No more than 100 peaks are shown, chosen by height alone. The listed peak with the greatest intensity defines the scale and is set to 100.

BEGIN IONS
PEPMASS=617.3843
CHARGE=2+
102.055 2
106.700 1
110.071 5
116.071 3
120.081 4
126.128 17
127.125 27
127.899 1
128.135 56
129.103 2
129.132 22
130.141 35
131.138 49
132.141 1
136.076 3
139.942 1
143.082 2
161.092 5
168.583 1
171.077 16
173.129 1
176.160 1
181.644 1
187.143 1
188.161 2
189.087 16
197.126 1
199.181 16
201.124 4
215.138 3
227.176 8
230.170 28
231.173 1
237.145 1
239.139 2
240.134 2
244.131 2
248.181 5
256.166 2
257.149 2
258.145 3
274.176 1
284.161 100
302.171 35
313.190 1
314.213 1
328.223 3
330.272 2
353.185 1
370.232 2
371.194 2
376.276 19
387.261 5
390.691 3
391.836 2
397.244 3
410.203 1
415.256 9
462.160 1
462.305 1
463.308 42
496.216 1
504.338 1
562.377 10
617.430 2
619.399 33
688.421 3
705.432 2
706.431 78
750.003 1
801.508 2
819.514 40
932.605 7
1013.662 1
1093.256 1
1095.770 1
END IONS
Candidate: STLIISGVSK[TMT6plex] (confident, 99%)
Mods: a TMT 6/10/11-plex tag on K10
Chemical formula: C52[13C]4H101N12[15N]O17
Calculated mass: 1232.7543 Da
Error: -0.2 ppm
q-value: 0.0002
Peak assignments: 376.276 = y1+ | 463.308 = y2+ | 562.377 = y3+ | 619.399 = y4+ | 706.431 = y5+ | 819.514 = y6+ | 932.605 = y7+ | 189.087 = b2+ | 302.171 = b3+ | 415.256 = b4+ | 688.421 = y5-H2O+ | 801.508 = y6-H2O+ | 171.077 = b2-H2O+ | 284.161 = b3-H2O+ | 397.244 = b4-H2O+ | 161.092 = a2+ | 274.176 = a3+ | 387.261 = a4+ | 173.129 = int IS-CO | 187.143 = int TL-CO | 199.181 = int LI-CO | 201.124 = int IS | 215.138 = int TL | 227.176 = int LI | 240.134 = int ISG-H2O | 244.131 = int SGV | 258.145 = int ISG | 328.223 = int TLI | 230.170 = whole tag | 126.128 = tag reporter | 127.125 = tag reporter | 128.135 = tag reporter | 129.132 = tag reporter | 130.141 = tag reporter | 131.138 = tag reporter | 132.141 = tag reporter M+1 | 231.173 = whole tag M+1

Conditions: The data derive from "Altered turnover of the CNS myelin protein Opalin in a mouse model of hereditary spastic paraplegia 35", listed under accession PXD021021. Taxon: Mus musculus. Myelin purified from brain by sucrose gradient; acetone precipitation, DTT reduction, acrylamide alkylation, trypsin digestion, TMTsixplex labelling, OFFGEL fractionation (12 fractions), StageTip desalting; Easy-nLC C18 60 min gradient, Orbitrap Velos HCD top10. The sample: material: brain myelin; mixed conditions: wild type and FA2H knockout at 6, 13 and 17 months. Digestion enzyme: trypsin. Measurements were performed with LTQ Orbitrap Velos as the instrument. Charge deconvolution was applied to those fragments whose charge was readable.